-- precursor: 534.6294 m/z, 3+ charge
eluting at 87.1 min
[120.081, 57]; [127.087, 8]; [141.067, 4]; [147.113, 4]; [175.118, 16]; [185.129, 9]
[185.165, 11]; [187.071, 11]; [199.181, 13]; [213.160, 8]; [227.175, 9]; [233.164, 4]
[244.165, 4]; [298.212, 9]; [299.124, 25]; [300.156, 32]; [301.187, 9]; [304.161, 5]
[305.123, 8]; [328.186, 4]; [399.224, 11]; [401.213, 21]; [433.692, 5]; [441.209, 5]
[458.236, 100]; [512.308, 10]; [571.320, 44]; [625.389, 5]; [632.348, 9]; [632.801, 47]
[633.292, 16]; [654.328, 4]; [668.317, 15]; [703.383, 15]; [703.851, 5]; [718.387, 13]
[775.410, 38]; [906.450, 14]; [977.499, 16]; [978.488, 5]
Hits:
1. ADLVLLAMGFLGPER [almost certain]
Bonds covered: 13 of 14 | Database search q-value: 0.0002 | Taxon: Psylliodes chrysocephalus | Neutral mass: 1600.866 Da
Ions assigned: 458.24 y4, 120.08 imm(F), 571.32 y5, 775.41 y7, 300.16 b3, 401.21 y3, 175.12 y1, 906.45 y8, 199.18 internal LL-CO, 718.39 y6, 187.07 b2, 185.17 internal LV-CO, 399.22 b4, 512.31 b5, 227.18 internal LL, 298.21 internal LLA, 185.13 internal LA, 213.16 internal LV, 625.39 b6, 304.16 y2, 441.21 y4-NH3, 328.19 internal DLV

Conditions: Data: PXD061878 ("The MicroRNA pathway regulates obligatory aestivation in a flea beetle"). Source species: Psylliodes chrysocephalus. Experimental condition: material: whole body, adult females (pool of 4). Proteins were digested with trypsin. Precursors were fragmented using HCD; instrument: Q Exactive.